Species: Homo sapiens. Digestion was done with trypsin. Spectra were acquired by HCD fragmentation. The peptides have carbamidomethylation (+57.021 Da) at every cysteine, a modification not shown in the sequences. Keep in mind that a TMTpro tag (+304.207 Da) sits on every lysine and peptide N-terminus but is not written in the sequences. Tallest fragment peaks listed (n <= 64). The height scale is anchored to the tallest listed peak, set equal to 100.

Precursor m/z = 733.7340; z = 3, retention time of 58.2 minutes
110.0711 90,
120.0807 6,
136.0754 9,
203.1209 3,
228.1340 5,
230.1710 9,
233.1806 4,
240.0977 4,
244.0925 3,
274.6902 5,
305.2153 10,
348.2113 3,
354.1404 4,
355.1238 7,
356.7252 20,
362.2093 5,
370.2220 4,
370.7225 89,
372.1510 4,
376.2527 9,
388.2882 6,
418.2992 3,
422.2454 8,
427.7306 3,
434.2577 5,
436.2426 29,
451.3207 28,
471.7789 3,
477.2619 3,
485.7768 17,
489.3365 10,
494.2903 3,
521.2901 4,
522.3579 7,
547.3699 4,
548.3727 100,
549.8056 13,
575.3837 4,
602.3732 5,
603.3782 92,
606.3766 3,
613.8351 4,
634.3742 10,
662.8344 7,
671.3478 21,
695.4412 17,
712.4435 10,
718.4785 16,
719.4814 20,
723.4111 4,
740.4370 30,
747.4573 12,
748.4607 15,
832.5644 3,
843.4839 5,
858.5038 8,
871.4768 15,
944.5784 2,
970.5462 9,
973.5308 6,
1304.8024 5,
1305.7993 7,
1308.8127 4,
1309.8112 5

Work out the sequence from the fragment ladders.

The precursor ion at m/z 733.7340 carries charge 3+, so its neutral mass is 2198.180 Da.

y series, read from the C-terminus, beginning at water plus a proton (19.018):
y1 451.3207: +432.3029 = K(+304.21)
y2 548.3727: +97.0520 = P
y3 695.4412: +147.0685 = F
y4 858.5038: +163.0626 = Y
y5 973.5308: +115.0270 = D
From the last y ion to the whole peptide (MH+): 1225.66 = a gap of unknown composition

b ladder, starting at 1.007 for a proton, read from the N-terminus:
b1 376.2527: +375.2454 = A with the terminal +304.21
b2 489.3365: +113.0838 = L/I
b3 603.3782: +114.0417 = N
b4 740.4370: +137.0588 = H
b5 871.4768: +131.0398 = M
b6 970.5462: +99.0694 = V

Given the precursor mass, the b ion at 970.5462 and the y ion at 973.5308 break bonds that are 256.12 apart: maybe Q + Q

That gives ALNHMV{256.12}DYFPK; these steps do not settle the rest. L is written for L/I.

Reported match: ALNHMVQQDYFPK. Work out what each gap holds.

QQ weighs 256.117, for the gap of 256.12.
Its calculated mass is 2198.180 Da, and the precursor gives 2198.180.

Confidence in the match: 0.99
Identified fragments: 110.0711 -> immonium H | 120.0807 -> immonium F | 136.0754 -> immonium Y | 228.1340 -> internal LN | 244.0925 -> internal QD | 274.6902 -> y2++ | 305.2153 -> tag ion | 362.2093 -> b4-NH3++ | 370.7225 -> b4++ | 372.1510 -> internal QQD | 376.2527 -> b1 | 427.7306 -> b5-NH3++ | 436.2426 -> b5++ | 451.3207 -> y1 | 477.2619 -> b6-NH3++ | 485.7768 -> b6++ | 489.3365 -> b2 | 548.3727 -> y2 | 549.8056 -> b7++ | 575.3837 -> a3 | 603.3782 -> b3 | 613.8351 -> b8++ | 662.8344 -> b9-NH3++ | 671.3478 -> b9++ | 695.4412 -> y3 | 712.4435 -> a4 | 723.4111 -> b4-NH3 | 740.4370 -> b4 | 843.4839 -> a5 | 858.5038 -> y4 | 871.4768 -> b5 | 970.5462 -> b6 | 973.5308 -> y5